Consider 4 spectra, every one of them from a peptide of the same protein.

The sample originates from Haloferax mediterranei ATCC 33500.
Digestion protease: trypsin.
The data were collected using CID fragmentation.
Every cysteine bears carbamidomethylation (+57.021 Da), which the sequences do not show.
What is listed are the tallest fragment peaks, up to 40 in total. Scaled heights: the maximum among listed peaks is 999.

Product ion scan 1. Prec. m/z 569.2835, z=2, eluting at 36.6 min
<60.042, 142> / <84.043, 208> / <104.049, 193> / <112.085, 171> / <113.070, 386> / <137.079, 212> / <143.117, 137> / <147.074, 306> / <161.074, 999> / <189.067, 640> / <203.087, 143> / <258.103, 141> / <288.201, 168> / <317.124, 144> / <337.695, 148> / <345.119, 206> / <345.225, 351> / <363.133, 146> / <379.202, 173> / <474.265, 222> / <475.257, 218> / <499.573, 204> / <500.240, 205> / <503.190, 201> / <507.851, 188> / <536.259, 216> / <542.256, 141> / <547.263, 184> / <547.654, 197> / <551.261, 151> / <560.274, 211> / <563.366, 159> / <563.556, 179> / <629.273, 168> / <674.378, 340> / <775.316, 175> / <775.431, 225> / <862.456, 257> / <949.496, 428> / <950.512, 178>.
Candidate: GMSSTTVEGLR [secure]
Ion assignments:
84.043 → imm. E-H2O
161.074 → a2
189.067 → b2
288.201 → y2
337.695 → y6^2
345.119 → b4-H2O
345.225 → y3
363.133 → b4
474.265 → y4
475.257 → y9^2
560.274 → prec-H2O^2
674.378 → y6
775.316 → b8-H2O
775.431 → y7
862.456 → y8
949.496 → y9

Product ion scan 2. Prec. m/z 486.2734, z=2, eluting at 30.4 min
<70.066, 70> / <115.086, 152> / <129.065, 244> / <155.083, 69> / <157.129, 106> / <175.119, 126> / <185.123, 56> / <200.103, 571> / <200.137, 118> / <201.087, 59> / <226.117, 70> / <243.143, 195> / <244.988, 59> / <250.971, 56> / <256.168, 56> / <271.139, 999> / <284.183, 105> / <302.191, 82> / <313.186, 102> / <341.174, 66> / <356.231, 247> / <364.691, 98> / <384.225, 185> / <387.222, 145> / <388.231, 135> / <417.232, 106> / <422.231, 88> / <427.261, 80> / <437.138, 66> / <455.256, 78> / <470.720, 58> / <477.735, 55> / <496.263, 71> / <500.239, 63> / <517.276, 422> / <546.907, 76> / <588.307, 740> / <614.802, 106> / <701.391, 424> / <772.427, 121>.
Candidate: GAAAIAEAAAR [probable]
Ion assignments:
129.065 → b2
175.119 → y1
200.103 → b3
201.087 → internal-AE
243.143 → a4
271.139 → b4
384.225 → b5
388.231 → y4
422.231 → y9^2
427.261 → a6
455.256 → b6
500.239 → y5-NH3
517.276 → y5
588.307 → y6
701.391 → y7
772.427 → y8

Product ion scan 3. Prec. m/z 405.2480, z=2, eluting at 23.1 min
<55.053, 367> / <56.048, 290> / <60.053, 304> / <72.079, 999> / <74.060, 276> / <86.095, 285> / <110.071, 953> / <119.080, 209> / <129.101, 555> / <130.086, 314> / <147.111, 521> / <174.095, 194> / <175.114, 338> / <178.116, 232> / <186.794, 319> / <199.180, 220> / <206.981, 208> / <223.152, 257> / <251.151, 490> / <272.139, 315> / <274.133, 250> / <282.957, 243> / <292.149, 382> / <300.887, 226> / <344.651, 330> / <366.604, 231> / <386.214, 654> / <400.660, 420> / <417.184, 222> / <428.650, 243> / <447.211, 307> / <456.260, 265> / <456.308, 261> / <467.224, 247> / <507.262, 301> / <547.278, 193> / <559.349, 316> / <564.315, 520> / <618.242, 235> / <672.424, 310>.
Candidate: HIEAIVK [probable]
Ion assignments:
72.079 → imm. V
86.095 → imm. L/I
110.071 → imm. H
129.101 → y1-H2O
130.086 → y1-NH3
147.111 → y1
223.152 → a2
251.151 → b2
559.349 → y5
564.315 → b5
672.424 → y6

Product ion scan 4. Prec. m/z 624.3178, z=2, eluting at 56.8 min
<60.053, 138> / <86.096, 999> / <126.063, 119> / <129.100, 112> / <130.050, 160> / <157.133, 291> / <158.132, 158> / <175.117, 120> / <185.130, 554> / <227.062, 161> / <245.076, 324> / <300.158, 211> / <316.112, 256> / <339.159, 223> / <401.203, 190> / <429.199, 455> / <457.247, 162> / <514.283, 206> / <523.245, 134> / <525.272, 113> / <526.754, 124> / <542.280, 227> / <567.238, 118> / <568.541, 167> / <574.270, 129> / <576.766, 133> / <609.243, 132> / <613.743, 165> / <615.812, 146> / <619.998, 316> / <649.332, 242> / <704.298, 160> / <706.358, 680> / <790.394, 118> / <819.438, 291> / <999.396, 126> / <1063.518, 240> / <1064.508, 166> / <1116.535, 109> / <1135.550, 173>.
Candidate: IADEIGTMEIR [secure]
Ion assignments:
86.096 → imm. L/I
157.133 → a2
175.117 → y1
185.130 → b2
245.076 → internal-DE
300.158 → b3
401.203 → a4
429.199 → b4
523.245 → y9-H2O^2
542.280 → b5
615.812 → prec-NH3^2
649.332 → y5
706.358 → y6
819.438 → y7
1063.518 → y9
1116.535 → y10-H2O

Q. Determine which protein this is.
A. Ribose 1,5-bisphosphate isomerase (HFX_0963, I3R372).

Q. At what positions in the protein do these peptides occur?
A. IADEIGTMEIR (12-22), GAAAIAEAAAR (23-33), GMSSTTVEGLR (81-91), HIEAIVK (148-154).

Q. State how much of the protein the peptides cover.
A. 40 of 317 residues (13%).